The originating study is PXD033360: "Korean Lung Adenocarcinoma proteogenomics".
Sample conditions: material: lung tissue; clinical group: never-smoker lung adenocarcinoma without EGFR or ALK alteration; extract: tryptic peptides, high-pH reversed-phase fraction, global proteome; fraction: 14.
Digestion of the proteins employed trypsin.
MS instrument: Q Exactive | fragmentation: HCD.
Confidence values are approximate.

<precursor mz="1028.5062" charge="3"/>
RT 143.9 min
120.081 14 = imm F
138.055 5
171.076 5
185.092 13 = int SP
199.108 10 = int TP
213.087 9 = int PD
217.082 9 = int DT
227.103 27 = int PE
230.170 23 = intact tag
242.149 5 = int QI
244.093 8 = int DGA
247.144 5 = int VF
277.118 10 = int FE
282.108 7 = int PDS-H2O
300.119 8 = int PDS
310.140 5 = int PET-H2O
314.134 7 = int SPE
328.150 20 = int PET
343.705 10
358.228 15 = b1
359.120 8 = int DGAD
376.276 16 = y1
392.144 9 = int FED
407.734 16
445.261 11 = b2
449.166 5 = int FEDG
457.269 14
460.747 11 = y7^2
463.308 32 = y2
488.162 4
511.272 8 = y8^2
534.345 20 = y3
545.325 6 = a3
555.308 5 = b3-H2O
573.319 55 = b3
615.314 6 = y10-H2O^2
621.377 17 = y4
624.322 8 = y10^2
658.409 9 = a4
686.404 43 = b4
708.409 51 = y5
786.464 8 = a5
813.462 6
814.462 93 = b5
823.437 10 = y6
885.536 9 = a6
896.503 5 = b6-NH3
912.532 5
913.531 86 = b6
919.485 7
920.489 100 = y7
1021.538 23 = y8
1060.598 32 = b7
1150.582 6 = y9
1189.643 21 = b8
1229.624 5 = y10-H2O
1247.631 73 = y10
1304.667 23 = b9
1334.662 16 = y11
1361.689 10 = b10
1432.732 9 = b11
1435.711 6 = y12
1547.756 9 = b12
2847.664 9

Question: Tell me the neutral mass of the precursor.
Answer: Result 3082.497 Da; calc: (m/z − 1.00728) × 3.

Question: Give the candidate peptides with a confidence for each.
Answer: [TMT6plex]-QSQIQVFEDGADTTSPETPDSSASK[TMT6plex] [confident]

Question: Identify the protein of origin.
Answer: Dynactin subunit 1 (DCTN1, Q14203), residues 91 to 115.